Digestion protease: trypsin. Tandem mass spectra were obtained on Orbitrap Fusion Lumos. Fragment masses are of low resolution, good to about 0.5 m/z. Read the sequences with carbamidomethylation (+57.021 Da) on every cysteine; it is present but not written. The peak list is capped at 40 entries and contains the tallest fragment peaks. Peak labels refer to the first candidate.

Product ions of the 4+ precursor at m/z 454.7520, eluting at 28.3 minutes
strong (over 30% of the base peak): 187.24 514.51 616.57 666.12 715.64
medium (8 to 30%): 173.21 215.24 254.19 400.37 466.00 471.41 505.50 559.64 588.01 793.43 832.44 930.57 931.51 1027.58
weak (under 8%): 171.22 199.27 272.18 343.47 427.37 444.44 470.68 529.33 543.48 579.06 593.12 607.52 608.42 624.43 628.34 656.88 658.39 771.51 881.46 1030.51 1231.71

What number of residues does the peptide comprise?
18 residues long.

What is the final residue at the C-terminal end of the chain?
K = lysine.

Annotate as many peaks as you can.
- y4, 400.37
- y5, 471.41
- y6, 608.42
- y8, 793.43
- y9, 930.57
- y9^2, 466.00
- y10, 1027.58
- y10^2, 514.51
- y10^3, 343.47
- y11^2, 588.01
- y12, 1231.71
- y12^2, 616.57
- y13^2, 666.12
- y14^2, 715.64
- b2, 215.24
- y11-18^2, 579.06
- y12-18^2, 607.52
- y13-18^2, 656.88
- b7-18, 624.43
- b8-18, 771.51
- a2, 187.24

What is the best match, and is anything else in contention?
TIATVVGFPHGQHAPGVK
Estimated probability: 0.99
Competing matches: -

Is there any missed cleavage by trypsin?
Zero missed sites.

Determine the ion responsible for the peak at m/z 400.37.
The ion at m/z 400.37 is y4, corresponding to the last 4 residues (PGVK), charge 1+.